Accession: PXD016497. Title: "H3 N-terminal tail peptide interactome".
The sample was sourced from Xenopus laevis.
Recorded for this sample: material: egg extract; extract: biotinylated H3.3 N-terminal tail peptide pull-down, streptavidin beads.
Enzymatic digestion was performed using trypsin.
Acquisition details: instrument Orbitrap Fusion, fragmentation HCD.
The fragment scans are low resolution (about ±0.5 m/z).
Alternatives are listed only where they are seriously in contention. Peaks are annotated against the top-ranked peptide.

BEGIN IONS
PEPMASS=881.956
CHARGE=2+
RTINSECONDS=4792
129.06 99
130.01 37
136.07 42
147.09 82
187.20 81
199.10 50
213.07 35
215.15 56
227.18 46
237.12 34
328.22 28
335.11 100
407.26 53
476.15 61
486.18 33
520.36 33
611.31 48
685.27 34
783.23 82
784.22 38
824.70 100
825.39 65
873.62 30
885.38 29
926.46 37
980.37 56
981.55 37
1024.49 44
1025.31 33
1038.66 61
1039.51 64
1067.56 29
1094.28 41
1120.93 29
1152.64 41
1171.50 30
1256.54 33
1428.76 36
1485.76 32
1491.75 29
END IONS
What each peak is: 147.09 y1 +K; 335.11 y3 +GM; 611.31 y5 +FE; 1491.75 y13; 824.70 y14++ +R; 407.26 b7++; 926.46 b8 +L; 1039.51 b9 +L; 520.36 b9++; 1152.64 b10 +L; 1428.76 b12 +FE; 1485.76 b13 +G; 129.06 y1-H2O
Proposed peptide: DRPVEESLLLFEGMK
Estimated probability: 0.99
Formula: C78H127N19O25S | Matched intensity: 39% | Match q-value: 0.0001 | Stretches of unproven order: P3-S7, F11-E12